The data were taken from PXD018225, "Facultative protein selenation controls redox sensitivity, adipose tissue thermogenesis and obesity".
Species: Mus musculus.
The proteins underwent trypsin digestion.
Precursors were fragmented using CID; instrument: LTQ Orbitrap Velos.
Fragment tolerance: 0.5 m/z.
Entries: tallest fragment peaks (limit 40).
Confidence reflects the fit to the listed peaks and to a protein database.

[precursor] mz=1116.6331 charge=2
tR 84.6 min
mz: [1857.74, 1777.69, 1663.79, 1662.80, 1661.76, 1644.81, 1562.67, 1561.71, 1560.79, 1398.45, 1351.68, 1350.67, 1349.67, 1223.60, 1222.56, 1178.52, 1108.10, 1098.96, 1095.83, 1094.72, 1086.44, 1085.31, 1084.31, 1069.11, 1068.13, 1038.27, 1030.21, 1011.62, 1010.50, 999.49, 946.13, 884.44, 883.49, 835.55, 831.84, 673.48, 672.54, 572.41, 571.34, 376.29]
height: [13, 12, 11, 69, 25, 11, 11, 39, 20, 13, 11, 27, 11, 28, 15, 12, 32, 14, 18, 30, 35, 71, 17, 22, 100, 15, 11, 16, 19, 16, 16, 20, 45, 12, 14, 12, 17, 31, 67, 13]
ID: (tmt)-ILDTPLQHSDFFNVK(tmt), 99%
Molecular formula: C98[13C]8H164N22[15N]2O28
Calculated monoisotopic mass: 2231.2356 Da
Precursor error: +7.2 ppm
Share of listed intensity explained: 35%
Cleavages seen: 6 of 14
Measured neutral mass: 2231.252 Da
Fragment annotation: b3 at 571.34 | y5 at 883.49 | b3 13C at 572.41 | y9 at 1350.67 | y12 at 1661.76 | y5 13C at 884.44 | y11 at 1560.79 | b7 at 1010.50 | b4 at 672.54 | y8 at 1222.56 | y12(2+) at 831.84 | y1 at 376.29 | y9 13C at 1351.68 | b10 at 1349.67 | y12-NH3 at 1644.81